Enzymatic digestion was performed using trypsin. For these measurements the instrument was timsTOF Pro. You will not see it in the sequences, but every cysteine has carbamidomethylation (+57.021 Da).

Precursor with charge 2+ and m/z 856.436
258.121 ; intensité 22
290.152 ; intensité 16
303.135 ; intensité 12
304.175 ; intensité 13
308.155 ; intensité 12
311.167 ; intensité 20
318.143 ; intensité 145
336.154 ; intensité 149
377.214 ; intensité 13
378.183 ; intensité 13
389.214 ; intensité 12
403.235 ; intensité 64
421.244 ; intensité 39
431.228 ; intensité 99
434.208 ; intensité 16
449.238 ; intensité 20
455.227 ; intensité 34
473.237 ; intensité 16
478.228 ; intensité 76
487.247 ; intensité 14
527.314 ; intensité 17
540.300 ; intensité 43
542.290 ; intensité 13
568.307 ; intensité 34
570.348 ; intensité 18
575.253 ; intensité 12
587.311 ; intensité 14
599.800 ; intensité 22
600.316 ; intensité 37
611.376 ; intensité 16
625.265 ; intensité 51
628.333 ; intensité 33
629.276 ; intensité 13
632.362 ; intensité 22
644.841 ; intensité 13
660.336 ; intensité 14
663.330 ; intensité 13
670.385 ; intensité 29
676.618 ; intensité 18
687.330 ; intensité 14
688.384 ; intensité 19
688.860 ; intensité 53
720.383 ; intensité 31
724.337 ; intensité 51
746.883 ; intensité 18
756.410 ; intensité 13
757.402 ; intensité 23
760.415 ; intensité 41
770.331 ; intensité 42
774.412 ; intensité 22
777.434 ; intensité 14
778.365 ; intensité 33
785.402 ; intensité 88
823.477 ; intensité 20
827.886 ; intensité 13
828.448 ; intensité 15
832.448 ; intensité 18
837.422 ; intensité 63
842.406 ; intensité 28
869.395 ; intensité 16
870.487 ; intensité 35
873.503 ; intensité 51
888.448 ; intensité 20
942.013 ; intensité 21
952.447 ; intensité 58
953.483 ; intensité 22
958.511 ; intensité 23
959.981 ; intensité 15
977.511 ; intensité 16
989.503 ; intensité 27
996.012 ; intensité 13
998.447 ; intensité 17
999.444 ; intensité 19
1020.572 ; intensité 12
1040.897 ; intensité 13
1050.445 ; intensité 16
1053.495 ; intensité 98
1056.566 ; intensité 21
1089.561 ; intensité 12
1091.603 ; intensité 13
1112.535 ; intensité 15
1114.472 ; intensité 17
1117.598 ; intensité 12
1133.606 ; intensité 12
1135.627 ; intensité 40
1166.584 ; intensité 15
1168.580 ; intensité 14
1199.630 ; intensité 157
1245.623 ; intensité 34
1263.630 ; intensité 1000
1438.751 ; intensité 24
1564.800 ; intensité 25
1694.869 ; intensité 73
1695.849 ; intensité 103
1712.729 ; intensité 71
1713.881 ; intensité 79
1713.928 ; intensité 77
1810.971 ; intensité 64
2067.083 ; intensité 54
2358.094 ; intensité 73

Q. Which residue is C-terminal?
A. That is lysine (K).

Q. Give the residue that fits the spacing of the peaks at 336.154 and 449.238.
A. The match is leucine or isoleucine (L/I): gap 113.084, residue mass 113.084.

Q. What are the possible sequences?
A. {"SFTIPLTDLVM[+15.9949]PSM[+15.9949]K": 0.99}

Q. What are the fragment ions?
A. a3 = 308.155, b3-H2O = 318.143, b3 = 336.154, a4 = 421.244, b4-H2O = 431.228, b4 = 449.238, y4 = 478.228, int PLTDL = 540.300, y5 = 625.265, y6-CH4SO = 660.336, y12++ = 688.860, y6 = 724.337, b7 = 760.415, y7 = 837.422, y8-CH4SO = 888.448, y8 = 952.447, y9 = 1053.495, y10 = 1166.584, y11-CH4SO = 1199.630, y11-H2O = 1245.623, y11 = 1263.630

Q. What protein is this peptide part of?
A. Apolipoprotein B-100 (LOC123723740, A0A1S3M8S7, Salmo salar), residues 2457 to 2471 (not unique: other genes encoding it, 1).

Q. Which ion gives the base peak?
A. m/z 1263.630 = y11; the last 11 residues (PLTDLVMPSMK), charge 1+.

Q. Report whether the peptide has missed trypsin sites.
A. Zero missed sites.